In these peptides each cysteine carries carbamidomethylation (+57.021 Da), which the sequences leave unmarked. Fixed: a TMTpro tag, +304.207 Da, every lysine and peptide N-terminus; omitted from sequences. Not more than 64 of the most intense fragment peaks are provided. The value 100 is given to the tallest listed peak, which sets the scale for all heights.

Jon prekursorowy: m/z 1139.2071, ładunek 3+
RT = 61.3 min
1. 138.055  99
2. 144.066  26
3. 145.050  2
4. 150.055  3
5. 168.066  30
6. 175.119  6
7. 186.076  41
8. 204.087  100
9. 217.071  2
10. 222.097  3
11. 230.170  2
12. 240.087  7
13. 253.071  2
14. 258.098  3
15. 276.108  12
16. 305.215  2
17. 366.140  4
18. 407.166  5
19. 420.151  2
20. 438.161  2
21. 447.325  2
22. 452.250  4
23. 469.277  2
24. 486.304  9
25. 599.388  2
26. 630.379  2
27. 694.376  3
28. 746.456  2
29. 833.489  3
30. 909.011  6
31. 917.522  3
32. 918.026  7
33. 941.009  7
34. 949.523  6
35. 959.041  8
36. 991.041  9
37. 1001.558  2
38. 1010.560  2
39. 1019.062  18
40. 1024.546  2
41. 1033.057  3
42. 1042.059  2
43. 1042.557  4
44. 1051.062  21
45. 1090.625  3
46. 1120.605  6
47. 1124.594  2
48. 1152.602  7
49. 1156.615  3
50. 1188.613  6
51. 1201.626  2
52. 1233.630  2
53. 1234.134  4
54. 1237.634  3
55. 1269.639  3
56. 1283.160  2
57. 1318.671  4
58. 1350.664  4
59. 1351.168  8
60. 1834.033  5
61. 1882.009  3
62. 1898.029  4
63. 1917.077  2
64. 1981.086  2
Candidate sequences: no confident match
Observed mass: 3414.599 Da

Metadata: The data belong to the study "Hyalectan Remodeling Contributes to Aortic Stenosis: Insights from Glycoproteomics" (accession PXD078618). The specimen is from Homo sapiens. Experimental condition: material: aortic valve leaflet; extract: guanidine HCl extract, glycopeptide enriched (HILIC-Z); multiplexed groups: control valve, noncalcified and calcified regions of diseased valve, pooled reference. Digestion enzyme: trypsin. The spectra come from Orbitrap Ascend, and fragmentation was by HCD.